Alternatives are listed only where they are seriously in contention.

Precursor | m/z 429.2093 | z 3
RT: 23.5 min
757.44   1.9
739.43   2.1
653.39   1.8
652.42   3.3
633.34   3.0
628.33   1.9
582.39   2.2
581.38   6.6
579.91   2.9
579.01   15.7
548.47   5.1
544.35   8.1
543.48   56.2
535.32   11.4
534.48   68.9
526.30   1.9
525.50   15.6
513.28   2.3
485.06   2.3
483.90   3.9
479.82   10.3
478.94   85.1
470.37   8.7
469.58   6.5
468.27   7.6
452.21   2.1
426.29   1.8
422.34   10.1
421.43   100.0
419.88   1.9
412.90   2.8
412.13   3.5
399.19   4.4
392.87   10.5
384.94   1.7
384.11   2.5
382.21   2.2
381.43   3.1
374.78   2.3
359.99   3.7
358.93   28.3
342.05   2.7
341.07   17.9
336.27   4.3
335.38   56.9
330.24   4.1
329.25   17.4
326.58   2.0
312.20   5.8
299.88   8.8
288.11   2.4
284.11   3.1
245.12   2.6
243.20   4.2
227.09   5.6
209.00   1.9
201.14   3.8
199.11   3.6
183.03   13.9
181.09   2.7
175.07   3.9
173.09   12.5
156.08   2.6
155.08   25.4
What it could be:
1. EAEDGDALRPGR: 0.99
Modifications: none
Formula: C51H84N18O21
Mass error: +0.2 ppm
Share of listed intensity explained: 65%
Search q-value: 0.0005
Observed mass: 1284.606 Da
Residues the ladder does not order: L8-R9, P10-G11
Matched peaks: {"a(2)": 173.09, "y(1)": 175.07, "b(2)-H2O": 183.03, "b(2)": 201.14, "y(5)^2+": 299.88, "y(3)": 329.25, "y(6)^2+": 335.38, "y(7)^2+": 392.87, "y(8)^2+": 421.43, "y(4)-NH3": 468.27, "y(9)^2+": 478.94, "y(10)-H2O^2+": 534.48, "y(10)^2+": 543.48, "y(11)^2+": 579.01, "y(5)-NH3": 581.38, "y(5)-NH3 isotope": 582.39}

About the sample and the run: An anaerobic enrichment culture dominated by Acetobacterium wieringae (with a minor Comamonas sp.) was grown on H2/bicarbonate with or without isoprene to find proteins involved in isoprene reduction to methylbutene. Label-free comparative metaproteomics of replicate cultures from both conditions was combined with metagenome-assembled genomes. Sample conditions: organism: enrichment culture (Acetobacterium wieringae and Comamonas sp.); material: cells; medium: H2/bicarbonate minimal medium; treatment: isoprene; time: 10 days. Proteolytic enzyme: trypsin. Acquired on Orbitrap Fusion Lumos with HCD. The fragment scans are low resolution (about ±0.5 m/z).